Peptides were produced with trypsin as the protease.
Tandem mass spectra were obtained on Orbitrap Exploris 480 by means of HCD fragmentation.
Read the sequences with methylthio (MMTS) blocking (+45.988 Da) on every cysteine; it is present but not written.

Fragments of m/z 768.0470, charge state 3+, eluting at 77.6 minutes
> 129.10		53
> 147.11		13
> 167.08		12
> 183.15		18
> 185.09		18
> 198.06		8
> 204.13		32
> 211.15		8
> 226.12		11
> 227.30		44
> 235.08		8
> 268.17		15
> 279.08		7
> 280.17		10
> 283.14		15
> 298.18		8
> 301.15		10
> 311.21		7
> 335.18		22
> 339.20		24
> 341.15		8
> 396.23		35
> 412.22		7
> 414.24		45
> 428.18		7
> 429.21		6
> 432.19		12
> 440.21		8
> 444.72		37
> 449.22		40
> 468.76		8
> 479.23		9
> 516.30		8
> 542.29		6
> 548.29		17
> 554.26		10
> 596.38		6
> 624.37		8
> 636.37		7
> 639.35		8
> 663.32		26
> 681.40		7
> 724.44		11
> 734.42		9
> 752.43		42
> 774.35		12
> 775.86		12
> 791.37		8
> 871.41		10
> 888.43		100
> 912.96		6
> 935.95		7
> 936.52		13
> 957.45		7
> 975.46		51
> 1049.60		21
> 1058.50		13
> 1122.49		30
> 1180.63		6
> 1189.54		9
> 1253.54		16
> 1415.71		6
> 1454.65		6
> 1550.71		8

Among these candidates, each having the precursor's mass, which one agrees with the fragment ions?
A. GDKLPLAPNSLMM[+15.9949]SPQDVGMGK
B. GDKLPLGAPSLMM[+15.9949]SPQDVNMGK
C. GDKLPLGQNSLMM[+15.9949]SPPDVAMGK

GDKLPLGAPSLMM[+15.9949]SPQDVNMGK (B).

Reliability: firm, 98%
Assigned peaks: 129.10 -> y1-H2O; 147.11 -> y1; 167.08 -> int(PS-H2O); 183.15 -> int(LP-CO); 185.09 -> int(PS); 204.13 -> y2; 211.15 -> int(LP); 226.12 -> int(PQ); 235.08 -> int(M[+15.9949]S); 268.17 -> int(PLG); 279.08 -> int(MM[+15.9949]); 280.17 -> int(PSL-H2O); 283.14 -> b3-H2O; 298.18 -> int(PSL); 301.15 -> b3; 335.18 -> y3; 339.20 -> int(PLGA); 341.15 -> int(PQD); 396.23 -> b4-H2O; 414.24 -> b4; 428.18 -> int(SPQD); 432.19 -> y4-NH3; 440.21 -> int(PQDV); 444.72 -> y8++; 449.22 -> y4; 468.76 -> b10++; 479.23 -> y9-H2O++; 516.30 -> b11-H2O++; 548.29 -> y5; 554.26 -> int(PQDVN); 596.38 -> a6; 624.37 -> b6; 663.32 -> y6; 681.40 -> b7; 724.44 -> a8; 734.42 -> b8-H2O; 752.43 -> b8; 774.35 -> y7-NH3; 775.86 -> y14++; 791.37 -> y7; 871.41 -> y8-NH3; 888.43 -> y8; 935.95 -> y18-H2O++; 936.52 -> b10; 957.45 -> y9-H2O; 975.46 -> y9; 1049.60 -> b11; 1058.50 -> y10-CH4SO; 1122.49 -> y10; 1180.63 -> b12; 1189.54 -> y11-CH4SO; 1253.54 -> y11; 1550.71 -> y14